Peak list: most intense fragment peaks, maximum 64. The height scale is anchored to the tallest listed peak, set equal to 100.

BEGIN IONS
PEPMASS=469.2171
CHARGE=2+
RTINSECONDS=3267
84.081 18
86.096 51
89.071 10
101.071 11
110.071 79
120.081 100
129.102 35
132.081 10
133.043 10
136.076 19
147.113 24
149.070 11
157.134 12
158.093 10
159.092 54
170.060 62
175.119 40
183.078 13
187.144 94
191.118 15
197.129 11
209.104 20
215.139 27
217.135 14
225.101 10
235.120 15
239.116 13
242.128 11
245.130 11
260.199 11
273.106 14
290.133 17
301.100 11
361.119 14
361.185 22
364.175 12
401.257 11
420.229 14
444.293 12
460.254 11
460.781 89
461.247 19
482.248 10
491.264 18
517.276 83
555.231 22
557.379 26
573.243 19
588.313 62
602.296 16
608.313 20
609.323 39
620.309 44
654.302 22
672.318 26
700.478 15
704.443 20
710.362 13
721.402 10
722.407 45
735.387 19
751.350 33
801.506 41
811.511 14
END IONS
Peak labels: y_1 +K = 147.11, y_2 +L = 260.20, y_3 +C[Carbamidomethyl] = 420.23, y_4 +A = 491.26, y_5 +E = 620.31, y_6 +M = 751.35, y_1-18 = 129.10, y_5-18 = 602.30, a_2 = 290.13, Imm-K-17 = 84.08, Imm-L/I = 86.10, Imm-C(cam) = 133.04, Imm-W = 159.09
Potential peptides:
1) WMEAC[Carbamidomethyl]LK, very high
PTMs: carbamidomethylation on C5
Elemental formula: C41H64N10O11S2
Mass error: -0.1 ppm
Matched intensity: 20%
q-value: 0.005
From protein: Ras GTPase-activating-like protein IQGAP3 (IQGAP3, Q86VI3)
Location: 43-49
Organism: Homo sapiens
Precursor neutral mass: 936.420 Da
Residues whose order the peaks leave open: none

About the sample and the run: Taxon: Homo sapiens. Sample conditions: strain: HCCLM3; material: cells; treatment: ionizing irradiation; extract: CRTC2 pull-down, tryptic digest. Enzyme: trypsin. Spectra were recorded on Orbitrap Eclipse using HCD fragmentation.